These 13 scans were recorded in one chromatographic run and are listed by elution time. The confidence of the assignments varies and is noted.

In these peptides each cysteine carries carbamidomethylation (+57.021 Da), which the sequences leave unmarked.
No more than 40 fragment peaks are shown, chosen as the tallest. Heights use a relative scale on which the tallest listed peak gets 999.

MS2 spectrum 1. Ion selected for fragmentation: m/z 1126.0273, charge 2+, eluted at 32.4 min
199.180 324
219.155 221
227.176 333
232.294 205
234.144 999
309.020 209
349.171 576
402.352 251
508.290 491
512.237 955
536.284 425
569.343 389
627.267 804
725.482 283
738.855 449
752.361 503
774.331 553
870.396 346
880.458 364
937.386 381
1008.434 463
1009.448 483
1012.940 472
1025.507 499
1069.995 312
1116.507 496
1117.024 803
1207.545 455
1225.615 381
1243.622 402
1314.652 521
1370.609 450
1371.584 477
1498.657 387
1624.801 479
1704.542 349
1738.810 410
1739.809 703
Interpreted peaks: 234.144 -> y_2 +SK | 349.171 -> y_3 +D | 512.237 -> y_4 +Y | 627.267 -> y_5 +D | 774.331 -> y_6 +F | 937.386 -> y_7 +Y | 1008.434 -> y_8 +A | 1207.545 -> y_10 +AQ | 1370.609 -> y_11 +Y | 1498.657 -> y_12 +K | 227.176 -> b_2 +II | 536.284 -> b_5 +GDH | 752.361 -> b_7 +TD | 880.458 -> b_8 +K | 738.855 -> b_13(2+) | 1738.810 -> b_15 +FD | 1025.507 -> b_9-H2O | 199.180 -> a_2 | 508.290 -> a_5 | 1116.507 -> precursor-H2O(2+) | 1117.024 -> precursor-NH3(2+) | 1739.809 -> b_15 isotope
Proposed peptide: IIGDHTDKYAQAYFDYDSK picked at isotope +1
Confidence: leaning
Other possibilities: IIGDHTDKYAQ(+0.98)AYFDYDSK (doubtful)
Either deamidation, or the instrument picked a heavier isotope.
Taxon: Anaerostipes caccae

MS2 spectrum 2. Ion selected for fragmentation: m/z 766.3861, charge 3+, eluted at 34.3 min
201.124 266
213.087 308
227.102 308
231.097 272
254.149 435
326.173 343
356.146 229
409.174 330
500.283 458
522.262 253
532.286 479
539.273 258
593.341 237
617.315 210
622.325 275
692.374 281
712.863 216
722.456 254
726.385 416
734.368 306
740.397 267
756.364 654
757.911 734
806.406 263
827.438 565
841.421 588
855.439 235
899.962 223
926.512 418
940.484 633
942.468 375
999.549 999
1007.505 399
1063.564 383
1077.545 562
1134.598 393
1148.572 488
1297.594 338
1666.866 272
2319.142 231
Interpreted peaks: 409.174 -> y_3 +M(+15.99)DK | 522.262 -> y_4 +I | 756.364 -> y_6 +AY | 855.439 -> y_7 +V | 942.468 -> y_8 +S | 1297.594 -> y_11 +PEE | 999.549 -> b_10 | 500.283 -> b_10(2+) | 806.406 -> b_16(2+) | 1007.505 -> y_9-CH4SO | 1148.572 -> precursor(2+) | 326.173 -> int(LDP) | 356.146 -> int(PEE)
Proposed peptide: KGAGEKVTLDPEESVAYIM(+15.99)DK picked at isotope +1
Confidence: fairly confident
Formula: C99H162N24O36S | Explained intensity: 35% | Taxon: Anaerostipes caccae | Order taken from the database: K1-D10, P11-E13, M19-K21

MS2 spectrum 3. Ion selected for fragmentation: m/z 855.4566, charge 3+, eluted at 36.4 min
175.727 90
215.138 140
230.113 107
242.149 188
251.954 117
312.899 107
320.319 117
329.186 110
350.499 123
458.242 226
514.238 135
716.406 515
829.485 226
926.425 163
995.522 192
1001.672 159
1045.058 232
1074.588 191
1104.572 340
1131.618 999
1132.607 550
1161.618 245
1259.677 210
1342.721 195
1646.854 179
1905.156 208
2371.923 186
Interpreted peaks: 716.406 -> y_6 | 829.485 -> y_7 +I | 1074.588 -> y_10 +GST | 1131.618 -> y_11 +G | 1259.677 -> y_12 +Q | 1161.618 -> y_22(2+) | 242.149 -> b_3 +AAV | 329.186 -> b_4 +S | 1104.572 -> b_11 | 1342.721 -> y_13-H2O | 458.242 -> b_5-H2O | 215.138 -> int(TI) | 230.113 -> int(TQ)
Proposed peptide: AAVSFVTNKGEVTQGGSTITQQLAR picked at isotope +1
Confidence: fairly confident
Formula: C109H183N33O38 | Explained intensity: 59% | Taxon: Anaerostipes caccae | Order taken from the database: A1-V3, F5-E11, V12-T13, G16-T18, T20-R25

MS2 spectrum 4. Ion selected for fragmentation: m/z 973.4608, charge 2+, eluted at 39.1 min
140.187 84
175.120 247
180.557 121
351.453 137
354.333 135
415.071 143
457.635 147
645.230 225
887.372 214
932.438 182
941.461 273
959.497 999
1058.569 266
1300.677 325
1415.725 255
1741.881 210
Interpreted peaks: 175.120 -> y_1 +R | 959.497 -> y_9 | 1058.569 -> y_10 +V | 1300.677 -> y_12 +LE | 1415.725 -> y_13 +D | 645.230 -> b_6 | 887.372 -> b_8 +LE
Proposed peptide: SASM(+15.99)HDLEVPDSMLAVAR picked at isotope +1
Confidence: leaning
Other possibilities: SASMH(+15.99)DLEVPDSMLAVAR picked at isotope +1 (doubtful)
Too few site-determining ions to place the modification firmly.
Taxon: Anaerostipes caccae

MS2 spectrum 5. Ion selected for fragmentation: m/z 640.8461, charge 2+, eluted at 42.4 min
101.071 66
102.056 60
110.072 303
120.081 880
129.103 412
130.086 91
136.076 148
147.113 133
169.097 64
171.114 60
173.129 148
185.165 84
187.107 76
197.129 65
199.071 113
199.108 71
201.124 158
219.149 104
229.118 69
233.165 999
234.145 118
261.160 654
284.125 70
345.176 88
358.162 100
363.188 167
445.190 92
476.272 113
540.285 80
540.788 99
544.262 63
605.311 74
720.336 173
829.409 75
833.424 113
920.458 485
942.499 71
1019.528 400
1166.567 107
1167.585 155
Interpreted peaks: 147.113 -> y_1 +K | 234.145 -> y_2 +S | 363.188 -> y_3 +E | 476.272 -> y_4 +I | 605.311 -> y_5 +E | 720.336 -> y_6 +D | 833.424 -> y_7 +L | 920.458 -> y_8 +S | 1019.528 -> y_9 +V | 261.160 -> b_2 +IF | 129.103 -> y_1-H2O | 130.086 -> y_1-NH3 | 345.176 -> y_3-H2O | 233.165 -> a_2 | 169.097 -> int(VS-H2O) | 173.129 -> int(SL-CO) | 187.107 -> int(VS) | 201.124 -> int(SL) | 229.118 -> int(LD) | 358.162 -> int(LDE) | 445.190 -> int(SLDE) | 102.056 -> imm(E) | 120.081 -> imm(F)
Proposed peptide: IFVSLDEIESK picked at isotope +1
Confidence: confident
Formula: C58H94N12O20 | Explained intensity: 77% | Taxon: Anaerostipes caccae | Order taken from the database: I1-F2

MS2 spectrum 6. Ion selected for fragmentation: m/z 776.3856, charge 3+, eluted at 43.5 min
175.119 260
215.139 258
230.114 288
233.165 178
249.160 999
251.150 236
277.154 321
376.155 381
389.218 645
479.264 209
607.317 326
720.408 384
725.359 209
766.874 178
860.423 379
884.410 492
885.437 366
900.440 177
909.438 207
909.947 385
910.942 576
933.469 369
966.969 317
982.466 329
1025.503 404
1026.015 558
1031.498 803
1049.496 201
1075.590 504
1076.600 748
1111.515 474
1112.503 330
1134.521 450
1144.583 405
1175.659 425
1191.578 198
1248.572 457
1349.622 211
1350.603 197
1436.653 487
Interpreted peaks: 175.119 -> y_1 +R | 982.466 -> y_7 | 1111.515 -> y_8 +E | 1248.572 -> y_9 +H | 1349.622 -> y_10 +T | 1436.653 -> y_11 +S | 860.423 -> y_14(2+) +GLL | 910.942 -> y_15(2+) +T | 1025.503 -> y_17(2+) +TQ | 277.154 -> b_2 +LY | 607.317 -> b_5 +TQT | 249.160 -> a_2
Proposed peptide: LYTQTGLLSTHEEECLLYR picked at isotope +1
Confidence: confident
Formula: C102H160N26O34S | Explained intensity: 34% | Taxon: Anaerostipes caccae | Order taken from the database: L1-Y2, T3-Q4, G6-L8, E13-Y18

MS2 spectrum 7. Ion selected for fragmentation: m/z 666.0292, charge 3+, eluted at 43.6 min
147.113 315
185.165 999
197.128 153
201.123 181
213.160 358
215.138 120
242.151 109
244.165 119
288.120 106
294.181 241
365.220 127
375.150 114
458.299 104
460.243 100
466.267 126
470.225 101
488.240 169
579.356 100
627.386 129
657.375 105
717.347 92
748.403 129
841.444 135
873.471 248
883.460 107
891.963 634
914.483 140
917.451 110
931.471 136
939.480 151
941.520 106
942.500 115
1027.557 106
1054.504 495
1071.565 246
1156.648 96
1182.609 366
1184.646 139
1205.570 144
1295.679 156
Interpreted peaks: 147.113 -> y_1 +K | 294.181 -> y_2 +F | 365.220 -> y_3 +A | 466.267 -> y_4 +T | 579.356 -> y_5 +I | 939.480 -> y_9 | 1054.504 -> y_10 +D | 1182.609 -> y_11 +K | 1295.679 -> y_12 +I | 748.403 -> y_14(2+) +SL | 841.444 -> y_16(2+) +GE | 891.963 -> y_17(2+) +T | 213.160 -> b_2 +IV | 883.460 -> y_17-NH3(2+) | 185.165 -> a_2 | 197.128 -> int(IT-H2O) | 201.123 -> int(VT) | 215.138 -> int(IT) | 288.120 -> int(TGE) | 375.150 -> int(TGES)
Proposed peptide: IVTGESLIKDSSGEITAFK picked at isotope +1
Confidence: confident
Formula: C88H147N21O31 | Explained intensity: 66% | Taxon: Anaerostipes caccae | Order taken from the database: I1-V2, G4-E5, S6-L7, S11-E14

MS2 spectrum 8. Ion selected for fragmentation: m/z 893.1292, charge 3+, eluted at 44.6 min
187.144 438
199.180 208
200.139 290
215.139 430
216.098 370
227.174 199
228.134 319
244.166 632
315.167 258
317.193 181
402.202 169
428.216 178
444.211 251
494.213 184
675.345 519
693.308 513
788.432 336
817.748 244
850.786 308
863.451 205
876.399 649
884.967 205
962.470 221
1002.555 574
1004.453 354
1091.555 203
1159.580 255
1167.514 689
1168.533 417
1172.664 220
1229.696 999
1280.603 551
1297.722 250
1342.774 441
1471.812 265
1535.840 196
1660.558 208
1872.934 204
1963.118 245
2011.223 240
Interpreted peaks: 317.193 -> y_3 +AAR | 876.399 -> y_8 | 1004.453 -> y_9 +Q | 1167.514 -> y_10 +Y | 1280.603 -> y_11 +I | 227.174 -> b_2 +IL | 494.213 -> y_9-NH3(2+) | 199.180 -> a_2 | 228.134 -> int(AGV)
Proposed peptide: ILKDGDIVSLDAGVIYQGYHSDAAR picked at isotope +1
Confidence: fairly confident
Formula: C118H186N32O39 | Explained intensity: 24% | Taxon: Anaerostipes caccae | Order taken from the database: K3-V14, G18-D22, A23-R25

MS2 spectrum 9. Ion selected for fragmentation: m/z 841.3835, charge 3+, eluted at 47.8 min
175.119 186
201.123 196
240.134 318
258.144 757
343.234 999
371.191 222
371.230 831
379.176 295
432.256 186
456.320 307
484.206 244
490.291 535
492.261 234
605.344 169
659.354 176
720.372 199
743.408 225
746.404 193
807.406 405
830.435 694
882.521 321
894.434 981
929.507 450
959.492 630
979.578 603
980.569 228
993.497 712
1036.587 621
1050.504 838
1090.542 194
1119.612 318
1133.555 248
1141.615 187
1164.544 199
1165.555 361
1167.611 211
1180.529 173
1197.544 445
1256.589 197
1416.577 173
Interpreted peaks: 175.119 -> y_1 +R | 379.176 -> y_3 +GM(+15.99) | 492.261 -> y_4 +I | 605.344 -> y_5 +I | 720.372 -> y_6 +D | 807.406 -> y_7 +S | 894.434 -> y_8 +S | 993.497 -> y_9 +V | 743.408 -> y_7-CH4SO | 830.435 -> y_8-CH4SO | 929.507 -> y_9-CH4SO | 484.206 -> b_5-H2O
Proposed peptide: AAETESFGYN(+0.98)TDEIVSSDIIGM(+15.99)R
Confidence: tentative
Other possibilities: AAETESFGYNTDEIVSSDIIGM(+15.99)R picked at isotope +1 (doubtful)
Either deamidation, or the instrument picked a heavier isotope.
Taxon: Pseudoramibacter alactolyticus

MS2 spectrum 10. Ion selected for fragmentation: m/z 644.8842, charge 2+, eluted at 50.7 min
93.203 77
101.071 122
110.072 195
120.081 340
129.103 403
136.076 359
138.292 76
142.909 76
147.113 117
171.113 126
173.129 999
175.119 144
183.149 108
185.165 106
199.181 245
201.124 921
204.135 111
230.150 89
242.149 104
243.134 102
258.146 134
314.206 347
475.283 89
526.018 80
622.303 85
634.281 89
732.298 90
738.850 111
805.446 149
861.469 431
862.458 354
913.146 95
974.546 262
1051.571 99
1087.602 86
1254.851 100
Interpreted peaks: 147.113 -> y_1 +K | 204.135 -> y_2 +G | 475.283 -> y_5 +SAL | 861.469 -> y_9 | 974.546 -> y_10 +I | 201.124 -> b_2 +SI | 314.206 -> b_3 +I | 129.103 -> y_1-H2O | 173.129 -> a_2 | 171.113 -> int(IG) | 242.149 -> int(ALG) | 243.134 -> int(IE) | 258.146 -> int(IGS)
Proposed peptide: SIIIGSIESALGK picked at isotope +1
Confidence: confident
Formula: C57H102N14O19 | Explained intensity: 56% | Taxon: Anaerostipes caccae | Order taken from the database: S1-I2, G5-E8, S9-L11

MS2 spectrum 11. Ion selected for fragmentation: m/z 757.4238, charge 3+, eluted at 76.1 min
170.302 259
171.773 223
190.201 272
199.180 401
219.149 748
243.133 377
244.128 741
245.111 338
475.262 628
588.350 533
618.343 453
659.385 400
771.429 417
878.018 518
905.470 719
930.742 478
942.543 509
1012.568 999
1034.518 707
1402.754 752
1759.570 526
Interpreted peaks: 475.262 -> y_5 | 588.350 -> y_6 +L | 659.385 -> y_7 +A | 1402.754 -> y_13 | 1012.568 -> b_19(2+) | 219.149 -> a_2
Proposed peptide: FVTLLVGHPWFEIAALAASAR picked at isotope +1
Confidence: fairly confident
Formula: C109H165N27O26 | Explained intensity: 37% | Taxon: Pseudoramibacter alactolyticus | Order taken from the database: F1-H8, P9-A14, A17-S19, A20-R21

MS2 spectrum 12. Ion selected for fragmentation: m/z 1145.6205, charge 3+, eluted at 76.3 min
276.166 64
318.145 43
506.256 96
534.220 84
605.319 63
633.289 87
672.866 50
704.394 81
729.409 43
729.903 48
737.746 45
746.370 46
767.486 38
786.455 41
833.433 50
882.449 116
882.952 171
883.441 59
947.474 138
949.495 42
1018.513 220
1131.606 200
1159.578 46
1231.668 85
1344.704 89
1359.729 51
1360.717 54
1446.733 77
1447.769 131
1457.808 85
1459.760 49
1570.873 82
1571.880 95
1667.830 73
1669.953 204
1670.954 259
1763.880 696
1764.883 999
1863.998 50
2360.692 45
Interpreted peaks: 276.166 -> y_2 +TR | 506.256 -> y_4 +TE | 605.319 -> y_5 +V | 704.394 -> y_6 +V | 833.433 -> y_7 +E | 947.474 -> y_8 +N | 1018.513 -> y_9 +A | 1131.606 -> y_10 +I | 1359.729 -> y_12 +EV | 1446.733 -> y_13 +S | 1763.880 -> y_16 +PGY | 882.449 -> y_16(2+) | 767.486 -> b_8 | 1344.704 -> b_13 | 672.866 -> b_13(2+) | 1457.808 -> b_14 +L | 729.409 -> b_14(2+) | 1570.873 -> b_15 +L | 1669.953 -> b_16 +V | 318.145 -> int(PGY) | 534.220 -> int(PGYSE) | 633.289 -> int(PGYSEV) | 882.952 -> y_16(2+) isotope | 1571.880 -> b_15 isotope | 1670.954 -> b_16 isotope | 1764.883 -> y_16 isotope
Proposed peptide: GKLIGQGITFDDVLLVPGYSEVIANEVVTETR picked at isotope +2
Confidence: fairly confident
Formula: C154H250N38O50 | Explained intensity: 84% | Taxon: Anaerostipes caccae | Order taken from the database: G1-I8, T9-V13, P17-Y19, E21-V22, T29-E30, T31-R32

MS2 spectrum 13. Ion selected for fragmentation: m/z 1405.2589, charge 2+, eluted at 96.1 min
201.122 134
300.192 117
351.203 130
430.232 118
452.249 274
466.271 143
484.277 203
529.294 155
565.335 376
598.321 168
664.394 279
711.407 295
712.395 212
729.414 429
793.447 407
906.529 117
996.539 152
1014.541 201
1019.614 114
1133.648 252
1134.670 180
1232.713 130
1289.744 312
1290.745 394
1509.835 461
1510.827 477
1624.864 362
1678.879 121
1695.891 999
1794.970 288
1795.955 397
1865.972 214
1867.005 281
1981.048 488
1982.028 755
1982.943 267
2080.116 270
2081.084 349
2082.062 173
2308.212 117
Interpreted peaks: 351.203 -> y_3 +GFK | 452.249 -> y_4 +T | 565.335 -> y_5 +L | 664.394 -> y_6 +V | 793.447 -> y_7 +E | 906.529 -> y_8 +I | 1019.614 -> y_9 +L | 1133.648 -> y_10 +N | 1232.713 -> y_11 +V | 1289.744 -> y_12 +G | 1509.835 -> y_14 +GY | 1624.864 -> y_15 +D | 1695.891 -> y_16 +A | 1794.970 -> y_17 +V | 1865.972 -> y_18 +A | 1981.048 -> y_19 +D | 2080.116 -> y_20 +V | 201.122 -> b_2 +SI | 300.192 -> b_3 +V | 729.414 -> b_7 | 1014.541 -> b_10 +VDA | 1678.879 -> y_16-NH3 | 484.277 -> b_5-H2O | 598.321 -> b_6-H2O | 711.407 -> b_7-H2O | 712.395 -> b_7-NH3 | 996.539 -> b_10-H2O | 430.232 -> int(TTNL) | 1290.745 -> y_12 isotope | 1510.827 -> y_14 isotope
Proposed peptide: SIVTTNLVDAVADGYGVNLIEVLTGFK picked at isotope +1
Confidence: confident
Formula: C127H206N30O41 | Explained intensity: 75% | Taxon: Anaerostipes caccae | Order taken from the database: S1-I2, T4-L7, G14-Y15, G25-K27

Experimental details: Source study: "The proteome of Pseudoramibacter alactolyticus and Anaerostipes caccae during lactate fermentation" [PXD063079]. Species in the dataset: Anaerostipes caccae and Pseudoramibacter alactolyticus. The sample: material: cells; time: mid-exponential phase. Digestion protease: trypsin. Instrument = Q Exactive; fragmentation = HCD.